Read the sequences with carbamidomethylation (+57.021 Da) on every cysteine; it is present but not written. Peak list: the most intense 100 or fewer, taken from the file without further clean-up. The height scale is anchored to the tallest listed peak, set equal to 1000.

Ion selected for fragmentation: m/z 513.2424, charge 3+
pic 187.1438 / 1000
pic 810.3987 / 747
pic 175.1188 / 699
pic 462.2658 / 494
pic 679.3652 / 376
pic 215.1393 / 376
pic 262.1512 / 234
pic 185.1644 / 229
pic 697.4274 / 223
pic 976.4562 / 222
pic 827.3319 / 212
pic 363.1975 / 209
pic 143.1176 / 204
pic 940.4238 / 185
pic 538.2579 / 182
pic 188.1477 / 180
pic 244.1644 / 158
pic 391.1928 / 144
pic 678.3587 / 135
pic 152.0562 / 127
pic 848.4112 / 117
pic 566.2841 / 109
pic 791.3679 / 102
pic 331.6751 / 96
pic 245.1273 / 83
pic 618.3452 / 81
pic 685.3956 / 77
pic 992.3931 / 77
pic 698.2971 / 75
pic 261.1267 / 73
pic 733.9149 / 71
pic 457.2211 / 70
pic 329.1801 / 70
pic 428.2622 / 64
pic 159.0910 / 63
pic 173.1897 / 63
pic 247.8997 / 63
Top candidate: IM[Oxidation]SHILECFESR (confidence 99%)
Precursor mass error: -0.7 ppm
Matched intensity: 25%
Cleavages seen: 8 of 11
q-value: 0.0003
Protein's organism: Caenorhabditis elegans
Precursor neutral mass: 1536.705 Da
Residues whose order the peaks leave open: I1-M2, S3-I5
Assignments: 175.1188 is y1 | 245.1273 is y2-17 | 261.1267 is b2 | 262.1512 is y2 | 391.1928 is y3 | 538.2579 is y4 | 698.2971 is y5 | 827.3319 is y6 | 940.4238 is y7

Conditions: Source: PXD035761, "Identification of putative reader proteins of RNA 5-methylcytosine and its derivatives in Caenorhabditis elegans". Material from Caenorhabditis elegans was analysed. Recorded for this sample: material: whole worm lysate, RNA bait pulldown; time: gravid adult; medium: NGM plates with E. coli HB101. Proteolytic enzyme: trypsin. Data were collected on Q Exactive. Multiply charged fragments may be listed at their singly charged m/z, since the data were charge-deconvoluted.